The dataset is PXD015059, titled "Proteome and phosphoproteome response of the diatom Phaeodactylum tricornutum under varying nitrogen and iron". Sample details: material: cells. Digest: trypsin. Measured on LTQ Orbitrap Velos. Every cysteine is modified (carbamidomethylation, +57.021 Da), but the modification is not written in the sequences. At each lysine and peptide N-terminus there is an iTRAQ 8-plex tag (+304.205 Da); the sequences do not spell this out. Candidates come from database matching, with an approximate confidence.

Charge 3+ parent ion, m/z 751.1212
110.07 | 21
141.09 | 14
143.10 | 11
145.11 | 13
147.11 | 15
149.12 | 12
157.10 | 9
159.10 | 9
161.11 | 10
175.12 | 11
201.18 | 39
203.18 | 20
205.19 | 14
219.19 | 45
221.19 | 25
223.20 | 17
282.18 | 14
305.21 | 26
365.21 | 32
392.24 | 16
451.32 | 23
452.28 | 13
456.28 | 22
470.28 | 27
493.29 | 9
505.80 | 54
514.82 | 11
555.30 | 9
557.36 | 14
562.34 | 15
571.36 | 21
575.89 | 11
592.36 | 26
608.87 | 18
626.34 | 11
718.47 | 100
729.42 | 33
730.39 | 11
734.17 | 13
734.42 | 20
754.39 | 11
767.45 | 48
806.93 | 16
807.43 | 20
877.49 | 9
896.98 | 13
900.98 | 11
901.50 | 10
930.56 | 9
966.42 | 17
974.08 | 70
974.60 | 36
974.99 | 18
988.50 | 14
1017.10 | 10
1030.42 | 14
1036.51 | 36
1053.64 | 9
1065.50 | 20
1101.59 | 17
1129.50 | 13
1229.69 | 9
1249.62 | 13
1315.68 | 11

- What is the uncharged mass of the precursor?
  Mass (neutral) 2250.342 Da, computed as (m/z − 1.00728) × 3.

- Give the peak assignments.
  451.32 = y1; 718.47 = y4; 575.89 = y5++; 930.56 = y11++; 392.24 = b1; 555.30 = b2; 626.34 = b3; 754.39 = b4; 988.50 = b6; 1101.59 = b7; 767.45 = b8++; 305.21 = tag ion

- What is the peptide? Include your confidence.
  #1 SYAQSFIKPGIK (99%)

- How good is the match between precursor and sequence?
  The computed m/z is 751.1241; the error is therefore -3.8 ppm.